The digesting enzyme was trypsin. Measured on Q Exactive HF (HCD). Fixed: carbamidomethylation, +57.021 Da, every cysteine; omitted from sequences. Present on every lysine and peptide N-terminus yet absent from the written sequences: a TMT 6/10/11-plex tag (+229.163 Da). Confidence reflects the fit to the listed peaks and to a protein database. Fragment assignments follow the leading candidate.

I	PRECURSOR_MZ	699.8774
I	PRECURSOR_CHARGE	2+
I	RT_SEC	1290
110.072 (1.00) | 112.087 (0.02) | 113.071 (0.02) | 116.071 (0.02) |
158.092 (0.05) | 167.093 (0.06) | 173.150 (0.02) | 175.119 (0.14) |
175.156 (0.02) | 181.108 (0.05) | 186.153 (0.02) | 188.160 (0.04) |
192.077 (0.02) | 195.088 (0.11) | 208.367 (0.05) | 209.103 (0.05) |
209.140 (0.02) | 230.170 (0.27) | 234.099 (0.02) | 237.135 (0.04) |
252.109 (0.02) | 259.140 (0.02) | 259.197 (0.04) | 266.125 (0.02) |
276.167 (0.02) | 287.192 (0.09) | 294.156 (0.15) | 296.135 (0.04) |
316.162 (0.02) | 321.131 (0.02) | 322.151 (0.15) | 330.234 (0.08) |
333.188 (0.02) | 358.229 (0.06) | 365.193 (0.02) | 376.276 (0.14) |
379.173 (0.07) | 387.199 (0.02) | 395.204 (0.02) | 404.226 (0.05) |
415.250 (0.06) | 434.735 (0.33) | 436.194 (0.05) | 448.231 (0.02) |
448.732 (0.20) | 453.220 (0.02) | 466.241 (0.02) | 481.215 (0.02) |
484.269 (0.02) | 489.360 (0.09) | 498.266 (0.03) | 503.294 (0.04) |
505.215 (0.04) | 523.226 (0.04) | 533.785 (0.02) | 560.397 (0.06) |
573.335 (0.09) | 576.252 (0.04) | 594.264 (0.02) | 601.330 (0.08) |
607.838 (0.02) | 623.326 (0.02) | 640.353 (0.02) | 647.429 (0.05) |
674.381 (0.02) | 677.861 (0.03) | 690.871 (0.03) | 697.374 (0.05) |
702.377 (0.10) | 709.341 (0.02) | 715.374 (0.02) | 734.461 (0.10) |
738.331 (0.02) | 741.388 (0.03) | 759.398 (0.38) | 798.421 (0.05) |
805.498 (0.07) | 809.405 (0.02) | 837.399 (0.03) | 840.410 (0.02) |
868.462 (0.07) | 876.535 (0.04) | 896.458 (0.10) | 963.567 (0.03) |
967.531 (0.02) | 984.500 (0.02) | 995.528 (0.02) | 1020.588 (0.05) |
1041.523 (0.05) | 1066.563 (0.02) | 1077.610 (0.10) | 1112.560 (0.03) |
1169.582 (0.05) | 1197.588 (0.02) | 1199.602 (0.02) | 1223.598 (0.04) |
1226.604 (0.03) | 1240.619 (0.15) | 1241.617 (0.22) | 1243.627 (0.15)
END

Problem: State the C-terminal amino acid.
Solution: Arginine, R.

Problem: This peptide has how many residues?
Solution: The peptide has 12 residues.

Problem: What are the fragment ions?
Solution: immonium H = 110.072, immonium R-NH3 = 112.087, y1-NH3 = 158.092, internal GH-CO = 167.093, y1 = 175.119, internal GH = 195.088, internal HV-CO = 209.140, tag ion = 230.170, internal HV = 237.135, y2-NH3 = 259.140, a1 = 259.197, y2 = 276.167, b1 = 287.192, internal GHV = 294.156, internal TGH = 296.135, y3-NH3 = 316.162, a2 = 330.234, y3 = 333.188, b2 = 358.229, internal GHVA = 365.193, y4-NH3 = 387.199, internal TGHV = 395.204, y4 = 404.226, b3 = 415.250, b7++ = 448.732, b8++ = 498.266, y5 = 503.294, b9++ = 533.785, a4 = 573.335, b4 = 601.330, y6-NH3 = 623.326, y6 = 640.353, a5 = 674.381, precursor-H2O++ = 690.871, y7 = 697.374, b5 = 702.377, b6-H2O = 741.388, b6 = 759.398, y8 = 798.421, a7 = 868.462, b7 = 896.458, a8 = 967.531, y9 = 984.500, b8 = 995.528, y10 = 1041.523, b9 = 1066.563, y11 = 1112.560

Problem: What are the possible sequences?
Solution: GAGWTGHVAGTR 99%

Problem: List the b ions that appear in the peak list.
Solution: b1, b2, b3, b4, b5, b6, b7, b8 and b9.

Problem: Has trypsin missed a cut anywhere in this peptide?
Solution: None.

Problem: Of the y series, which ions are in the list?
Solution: y1, y2, y3, y4, y5, y6, y7, y8, y9, y10 and y11.